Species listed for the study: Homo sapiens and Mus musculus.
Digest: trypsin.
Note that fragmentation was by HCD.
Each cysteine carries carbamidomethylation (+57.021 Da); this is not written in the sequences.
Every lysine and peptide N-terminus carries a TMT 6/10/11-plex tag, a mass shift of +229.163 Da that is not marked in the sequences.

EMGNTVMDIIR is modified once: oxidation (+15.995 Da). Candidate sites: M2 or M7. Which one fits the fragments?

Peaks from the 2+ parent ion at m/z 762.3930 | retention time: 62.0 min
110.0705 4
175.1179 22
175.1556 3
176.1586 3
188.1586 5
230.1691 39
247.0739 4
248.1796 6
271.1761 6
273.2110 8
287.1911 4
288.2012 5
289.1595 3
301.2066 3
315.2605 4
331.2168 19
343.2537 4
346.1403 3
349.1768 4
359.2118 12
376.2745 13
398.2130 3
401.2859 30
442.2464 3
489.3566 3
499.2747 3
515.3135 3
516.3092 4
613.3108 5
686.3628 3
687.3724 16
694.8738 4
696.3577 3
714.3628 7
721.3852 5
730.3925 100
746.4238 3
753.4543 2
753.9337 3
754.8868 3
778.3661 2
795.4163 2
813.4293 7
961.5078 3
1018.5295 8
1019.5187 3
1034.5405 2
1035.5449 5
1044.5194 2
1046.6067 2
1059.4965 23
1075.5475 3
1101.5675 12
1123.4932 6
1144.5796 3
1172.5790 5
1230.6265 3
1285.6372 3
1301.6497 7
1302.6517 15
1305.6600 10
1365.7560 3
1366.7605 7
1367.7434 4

site: M2 | peptide: EM(ox)GNTVMDIIR. What is seen for y6 at 746.4238, y8 at 961.5078 and y9 at 1018.5295 fits M2 and does not fit M7.

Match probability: 99%
Fragment annotation: 175.1179 -> y1, 288.2012 -> y2, 401.2859 -> y3, 516.3092 -> y4, 746.4238 -> y6, 961.5078 -> y8, 1018.5295 -> y9, 359.2118 -> b1, 778.3661 -> b5, 1123.4932 -> b8, 271.1761 -> y2-NH3, 1101.5675 -> y10-CH4SO, 442.2464 -> b2-CH4SO, 613.3108 -> b4-CH4SO, 714.3628 -> b5-CH4SO, 813.4293 -> b6-CH4SO, 1059.4965 -> b8-CH4SO, 1172.5790 -> b9-CH4SO, 331.2168 -> a1, 730.3925 -> parent-CH4SO++, 346.1403 -> internal-VMD, 230.1691 -> whole tag